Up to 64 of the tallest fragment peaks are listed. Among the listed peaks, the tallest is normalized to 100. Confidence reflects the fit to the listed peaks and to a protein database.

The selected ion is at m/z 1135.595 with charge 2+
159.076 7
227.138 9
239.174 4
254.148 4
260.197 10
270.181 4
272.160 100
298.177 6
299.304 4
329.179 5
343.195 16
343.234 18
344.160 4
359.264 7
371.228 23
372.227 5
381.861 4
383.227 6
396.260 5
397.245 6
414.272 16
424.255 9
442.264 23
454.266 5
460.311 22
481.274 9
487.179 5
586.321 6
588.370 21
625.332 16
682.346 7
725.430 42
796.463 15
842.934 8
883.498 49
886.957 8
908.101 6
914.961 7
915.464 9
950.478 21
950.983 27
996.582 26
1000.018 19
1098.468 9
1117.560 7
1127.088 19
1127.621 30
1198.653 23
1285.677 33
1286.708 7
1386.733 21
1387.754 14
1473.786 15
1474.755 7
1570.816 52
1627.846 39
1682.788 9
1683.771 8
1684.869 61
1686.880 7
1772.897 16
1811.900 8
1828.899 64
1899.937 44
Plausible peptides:
  TGLVAGSGGPSTSAMLSAHQTVLK: confident, 99%
Chemical formula: C96H164N28O33S | Calculated mass: 2269.1736 Da | Intensity explained: 85% | Bond coverage: 20 of 23 | From protein: 3-oxoacyl-[acyl-carrier-protein] synthase 1 (fabB, Q5LKE1) | Organism: Ruegeria pomeroyi | Neutral mass: 2269.175 Da
Assigned peaks: 159.076: b2, 254.148: b3-H2O, 260.197: y2, 270.181: int. GLV, 272.160: b3, 329.179: int. QTV, 343.234: a4, 359.264: y3, 371.228: b4, 414.272: a5, 424.255: b5-H2O, 442.264: b5, 460.311: y4, 481.274: b6-H2O, 586.321: b7, 588.370: y5, 625.332: b8-H2O, 682.346: b9-H2O, 725.430: y6, 796.463: y7, 842.934: y17²⁺, 883.498: y8, 914.961: y19²⁺, 915.464: y19²⁺ M+1, 950.478: y20²⁺, 950.983: y20²⁺ M+1, 996.582: y9, 1000.018: y21²⁺, 1127.088: precursor-NH3²⁺, 1127.621: y10, 1198.653: y11, 1285.677: y12, 1386.733: y13, 1473.786: y14, 1570.816: y15, 1627.846: y16, 1682.788: b19, 1684.869: y17, 1811.900: y19-NH3, 1828.899: y19, 1899.937: y20

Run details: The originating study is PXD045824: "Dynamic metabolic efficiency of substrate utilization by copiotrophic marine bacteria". Species in the dataset: Alteromonas macleodii and Ruegeria pomeroyi DSS-3. The sample: strain: DSS-3; material: cells; medium: acetate. Digested with trypsin. The peptides were measured on Orbitrap Fusion.